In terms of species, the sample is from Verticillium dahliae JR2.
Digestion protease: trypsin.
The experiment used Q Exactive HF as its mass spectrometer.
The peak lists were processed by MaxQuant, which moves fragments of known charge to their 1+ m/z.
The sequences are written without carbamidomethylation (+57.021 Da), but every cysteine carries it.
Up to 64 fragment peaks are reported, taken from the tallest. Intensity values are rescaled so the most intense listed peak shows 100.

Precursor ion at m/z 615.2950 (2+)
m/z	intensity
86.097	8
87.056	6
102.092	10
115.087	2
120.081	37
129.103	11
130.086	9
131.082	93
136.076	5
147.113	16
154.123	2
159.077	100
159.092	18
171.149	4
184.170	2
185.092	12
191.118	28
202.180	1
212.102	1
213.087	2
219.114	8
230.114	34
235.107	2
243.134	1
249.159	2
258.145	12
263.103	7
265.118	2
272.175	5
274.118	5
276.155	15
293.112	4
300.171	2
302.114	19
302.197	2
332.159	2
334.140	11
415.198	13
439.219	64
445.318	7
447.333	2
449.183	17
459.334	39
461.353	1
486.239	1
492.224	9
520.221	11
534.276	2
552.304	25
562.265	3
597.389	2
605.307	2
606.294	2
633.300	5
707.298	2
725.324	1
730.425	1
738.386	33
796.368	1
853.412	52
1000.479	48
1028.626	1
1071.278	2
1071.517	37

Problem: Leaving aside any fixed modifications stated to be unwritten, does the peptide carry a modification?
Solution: No modification to report.

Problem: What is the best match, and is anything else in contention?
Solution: SAAFDWIYEK - 0.99

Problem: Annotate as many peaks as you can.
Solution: 147.11 is y1 +K | 276.16 is y2 +E | 439.22 is y3 +Y | 552.30 is y4 +I | 738.39 is y5 +W | 853.41 is y6 +D | 1000.48 is y7 +F | 1071.52 is y8 +A | 159.08 is b2 +SA | 230.11 is b3 +A | 129.10 is y1-H2O | 130.09 is y1-NH3 | 258.15 is y2-H2O | 212.10 is b3-H2O | 131.08 is a2 | 606.29 is precursor-H2O 2+ | 191.12 is internal AF-CO | 219.11 is internal AF | 235.11 is internal FD-CO | 263.10 is internal FD | 265.12 is internal YE-CO | 272.18 is internal WI-CO | 274.12 is internal DW-CO | 293.11 is internal YE | 300.17 is internal WI | 302.11 is internal DW | 334.14 is internal AFD | 415.20 is internal DWI | 449.18 is internal FDW | 520.22 is internal AFDW | 562.27 is internal FDWI | 86.10 is immonium L/I | 120.08 is immonium F | 136.08 is immonium Y | 159.09 is immonium W

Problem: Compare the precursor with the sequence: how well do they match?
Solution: Calculated m/z: 615.2955; error: -0.8 ppm.

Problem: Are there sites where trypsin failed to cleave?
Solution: None were missed.

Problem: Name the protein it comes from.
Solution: Nucleoside diphosphate kinase (BJF96_g9368, A0AA44WAW7), residues 222 to 231; number of other genes with the same peptide: 1.

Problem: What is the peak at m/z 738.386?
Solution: The identity of the m/z 738.386 peak is y5: the last 5 residues (WIYEK), charge 1+.